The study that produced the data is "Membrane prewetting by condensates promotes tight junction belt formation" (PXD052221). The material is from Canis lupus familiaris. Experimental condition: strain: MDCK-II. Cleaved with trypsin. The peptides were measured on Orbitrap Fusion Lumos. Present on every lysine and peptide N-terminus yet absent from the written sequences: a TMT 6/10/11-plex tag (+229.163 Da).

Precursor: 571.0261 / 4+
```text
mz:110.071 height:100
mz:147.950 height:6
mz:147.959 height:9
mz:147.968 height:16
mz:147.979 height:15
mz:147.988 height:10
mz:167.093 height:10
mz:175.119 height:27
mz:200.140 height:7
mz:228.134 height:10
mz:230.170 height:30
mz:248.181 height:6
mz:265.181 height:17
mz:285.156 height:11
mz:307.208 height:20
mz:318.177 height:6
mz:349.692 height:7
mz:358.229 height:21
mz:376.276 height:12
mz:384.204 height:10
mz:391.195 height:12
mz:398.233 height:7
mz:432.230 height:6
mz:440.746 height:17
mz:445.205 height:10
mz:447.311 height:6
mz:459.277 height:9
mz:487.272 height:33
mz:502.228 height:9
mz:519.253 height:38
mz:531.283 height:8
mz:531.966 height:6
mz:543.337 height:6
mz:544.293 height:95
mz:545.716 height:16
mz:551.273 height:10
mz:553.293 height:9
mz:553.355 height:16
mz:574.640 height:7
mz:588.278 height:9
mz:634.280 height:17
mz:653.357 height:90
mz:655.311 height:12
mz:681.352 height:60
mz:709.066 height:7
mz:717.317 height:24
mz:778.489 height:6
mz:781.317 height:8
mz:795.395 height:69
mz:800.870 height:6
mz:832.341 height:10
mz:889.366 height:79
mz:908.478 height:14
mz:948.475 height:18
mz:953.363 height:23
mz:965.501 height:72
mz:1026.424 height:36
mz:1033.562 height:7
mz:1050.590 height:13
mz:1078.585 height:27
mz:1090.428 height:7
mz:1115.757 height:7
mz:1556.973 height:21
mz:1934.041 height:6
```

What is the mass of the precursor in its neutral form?
2280.075 Da, calculated as (m/z − 1.00728) × 4.

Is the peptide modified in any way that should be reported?
Yes. The peptide carries the following: oxidation on M13.

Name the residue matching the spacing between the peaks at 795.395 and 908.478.
The step is 113.083; leucine or isoleucine (L/I) has residue mass 113.084 and matches it.

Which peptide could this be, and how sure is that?
QEGHNLGLLHGDM(ox)DQSER
Confidence in the match: 99%

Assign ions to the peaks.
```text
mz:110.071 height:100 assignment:imm. H
mz:147.950 height:6 assignment:unknown
mz:147.959 height:9 assignment:unknown
mz:147.968 height:16 assignment:unknown
mz:147.979 height:15 assignment:unknown
mz:147.988 height:10 assignment:unknown
mz:167.093 height:10 assignment:unknown
mz:175.119 height:27 assignment:y1+
mz:200.140 height:7 assignment:internal NL-CO
mz:228.134 height:10 assignment:internal NL
mz:230.170 height:30 assignment:tag ion
mz:248.181 height:6 assignment:unknown
mz:265.181 height:17 assignment:unknown
mz:285.156 height:11 assignment:internal NLG
mz:307.208 height:20 assignment:unknown
mz:318.177 height:6 assignment:unknown
mz:349.692 height:7 assignment:unknown
mz:358.229 height:21 assignment:b1+
mz:376.276 height:12 assignment:unknown
mz:384.204 height:10 assignment:unknown
mz:391.195 height:12 assignment:y3+
mz:398.233 height:7 assignment:unknown
mz:432.230 height:6 assignment:unknown
mz:440.746 height:17 assignment:unknown
mz:445.205 height:10 assignment:unknown
mz:447.311 height:6 assignment:unknown
mz:459.277 height:9 assignment:a2+
mz:487.272 height:33 assignment:b2+
mz:502.228 height:9 assignment:y4-NH3+
mz:519.253 height:38 assignment:y4+
mz:531.283 height:8 assignment:b8-NH3++
mz:531.966 height:6 assignment:unknown
mz:543.337 height:6 assignment:unknown
mz:544.293 height:95 assignment:b3+
mz:545.716 height:16 assignment:y9++
mz:551.273 height:10 assignment:unknown
mz:553.293 height:9 assignment:unknown
mz:553.355 height:16 assignment:unknown
mz:574.640 height:7 assignment:unknown
mz:588.278 height:9 assignment:unknown
mz:634.280 height:17 assignment:y5+
mz:653.357 height:90 assignment:a4+
mz:655.311 height:12 assignment:unknown
mz:681.352 height:60 assignment:b4+
mz:709.066 height:7 assignment:unknown
mz:717.317 height:24 assignment:y6-CH4SO+
mz:778.489 height:6 assignment:unknown
mz:781.317 height:8 assignment:y6+
mz:795.395 height:69 assignment:b5+
mz:800.870 height:6 assignment:y14++
mz:832.341 height:10 assignment:y7-CH4SO+
mz:889.366 height:79 assignment:y8-CH4SO+
mz:908.478 height:14 assignment:b6+
mz:948.475 height:18 assignment:b7-NH3+
mz:953.363 height:23 assignment:y8+
mz:965.501 height:72 assignment:b7+
mz:1026.424 height:36 assignment:y9-CH4SO+
mz:1033.562 height:7 assignment:unknown
mz:1050.590 height:13 assignment:a8+
mz:1078.585 height:27 assignment:b8+
mz:1090.428 height:7 assignment:y9+
mz:1115.757 height:7 assignment:unknown
mz:1556.973 height:21 assignment:unknown
mz:1934.041 height:6 assignment:unknown
```

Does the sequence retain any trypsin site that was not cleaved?
None were missed.

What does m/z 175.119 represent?
Assignment for m/z 175.119: y1+, i.e. the last residue (R), charge 1+.

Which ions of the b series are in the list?
b1, b2, b3, b4, b5, b6, b7 and b8.